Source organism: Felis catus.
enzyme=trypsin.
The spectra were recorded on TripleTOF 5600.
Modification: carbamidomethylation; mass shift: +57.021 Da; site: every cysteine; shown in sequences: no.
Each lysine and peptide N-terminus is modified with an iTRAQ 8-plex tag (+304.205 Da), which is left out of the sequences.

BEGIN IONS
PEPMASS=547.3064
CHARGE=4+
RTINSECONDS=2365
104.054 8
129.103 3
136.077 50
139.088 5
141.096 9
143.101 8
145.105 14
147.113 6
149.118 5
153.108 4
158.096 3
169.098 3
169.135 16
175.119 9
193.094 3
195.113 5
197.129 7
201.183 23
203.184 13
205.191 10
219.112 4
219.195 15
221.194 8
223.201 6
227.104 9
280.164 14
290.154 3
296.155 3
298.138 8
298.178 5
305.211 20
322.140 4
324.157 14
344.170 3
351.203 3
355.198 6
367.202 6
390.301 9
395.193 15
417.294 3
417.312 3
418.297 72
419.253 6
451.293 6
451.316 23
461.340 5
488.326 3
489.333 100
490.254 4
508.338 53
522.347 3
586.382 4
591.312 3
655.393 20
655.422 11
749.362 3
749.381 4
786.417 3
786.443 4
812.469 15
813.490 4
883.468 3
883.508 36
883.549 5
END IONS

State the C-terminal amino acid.
Lysine, written K.

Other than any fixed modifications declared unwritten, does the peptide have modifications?
No, there is none to report.

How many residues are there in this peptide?
It contains 15 residues.

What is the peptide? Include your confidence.
1. IAPPEAPVTGYMFGK | confident

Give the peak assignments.
b2: 489.333
b1: 418.297
y2: 508.338
immonium Y: 136.077
b6: 883.508
y1: 451.316
y3: 655.393
cleaved tag: 305.211
internal PV-CO: 169.135
b5: 812.469
internal APPE: 395.193
internal PE: 227.104
a1: 390.301
immonium M: 104.054
internal PEA: 298.138
internal PV: 197.129
internal PVTG: 355.198
a2: 461.340
internal PP: 195.113
b3: 586.382
internal TGY: 322.140
y4: 786.443
internal PPEAPV: 591.312
internal AP: 169.098

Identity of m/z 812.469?
The peak at m/z 812.469 is the ion b5, which here means the first 5 residues (IAPPE), charge 1+.

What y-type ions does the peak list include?
y1, y2, y3 and y4.